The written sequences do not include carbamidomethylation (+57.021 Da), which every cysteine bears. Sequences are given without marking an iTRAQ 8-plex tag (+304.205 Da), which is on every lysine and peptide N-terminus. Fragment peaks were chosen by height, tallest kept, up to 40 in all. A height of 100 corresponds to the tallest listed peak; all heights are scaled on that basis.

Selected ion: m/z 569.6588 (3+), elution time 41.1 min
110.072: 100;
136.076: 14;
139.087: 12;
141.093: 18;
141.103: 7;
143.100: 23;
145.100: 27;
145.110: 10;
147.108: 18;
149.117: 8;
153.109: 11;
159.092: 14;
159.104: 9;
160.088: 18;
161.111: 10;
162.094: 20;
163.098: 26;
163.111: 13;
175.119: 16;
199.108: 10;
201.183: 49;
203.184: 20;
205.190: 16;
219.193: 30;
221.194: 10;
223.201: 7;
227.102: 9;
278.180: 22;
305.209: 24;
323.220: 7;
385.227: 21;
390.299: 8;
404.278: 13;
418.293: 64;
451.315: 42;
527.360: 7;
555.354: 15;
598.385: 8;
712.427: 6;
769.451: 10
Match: LHVDPENFK
Reliability: 0.99
Monoisotopic mass: 1705.9613 Da
Intensity explained: 42%
Bonds covered: 6 of 8
Neutral mass: 1705.955 Da
Order taken from the database: V3-D4, P5-E6
Labelled peaks:
ion	m/z
imm H	110.072
b2++	278.180
whole tag	305.209
b4++	385.227
a1+	390.299
b1+	418.293
y1+	451.315
a2+	527.360
b2+	555.354
y2+	598.385
y3+	712.427
b4+	769.451

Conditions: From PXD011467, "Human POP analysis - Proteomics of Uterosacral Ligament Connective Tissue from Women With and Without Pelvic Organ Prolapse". This one is from Homo sapiens. The digest was prepared with trypsin. Instrument: Q Exactive.